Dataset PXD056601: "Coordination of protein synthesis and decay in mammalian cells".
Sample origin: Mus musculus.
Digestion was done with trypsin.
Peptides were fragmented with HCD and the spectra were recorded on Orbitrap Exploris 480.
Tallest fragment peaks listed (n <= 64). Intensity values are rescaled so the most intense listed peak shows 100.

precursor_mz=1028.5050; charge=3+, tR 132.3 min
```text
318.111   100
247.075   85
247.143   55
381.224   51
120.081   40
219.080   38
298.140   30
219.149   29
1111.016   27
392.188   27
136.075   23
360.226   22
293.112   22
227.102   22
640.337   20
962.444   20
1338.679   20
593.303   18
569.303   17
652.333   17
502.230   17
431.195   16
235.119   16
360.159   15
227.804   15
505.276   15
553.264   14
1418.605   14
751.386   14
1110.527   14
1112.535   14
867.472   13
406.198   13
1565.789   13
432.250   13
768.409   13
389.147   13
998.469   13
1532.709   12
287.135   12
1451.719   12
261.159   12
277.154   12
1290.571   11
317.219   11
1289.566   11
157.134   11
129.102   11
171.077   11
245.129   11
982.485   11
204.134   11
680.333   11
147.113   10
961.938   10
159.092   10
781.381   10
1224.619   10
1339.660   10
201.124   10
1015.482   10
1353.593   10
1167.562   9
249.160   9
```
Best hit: VFLYEVLPEAPFFLEC[+57.0215]NSFTSPDPHK (firm, 99%)
PTMs: carbamidomethylation on C16
Theoretical neutral mass: 3082.4786 Da
Precursor mass error: +4.7 ppm
Protein match: Coronin-7 (Coro7, Q9D2V7)
Residues: 752-777
Order taken from the database: V1-F2, Y4-E5, V6-A10, P11-L14, C16-N17, S18-F19, P22-D23, P24-H25
Assigned peaks:
ion	m/z
b2	247.143
y3	381.224
imm F	120.081
internal PEA	298.140
a2	219.149
imm Y	136.075
b3	360.226
y16^2+i	962.444
y5	593.303
b5	652.333
b4-18	505.276
internal FLYE	553.264
y12	1418.605
internal LYE	406.198
y9-17	998.469
y11+i	1290.571
y11	1289.566
y1-18	129.102
y6	680.333
y1	147.113
y16^2	961.938
y7	781.381
y9	1015.482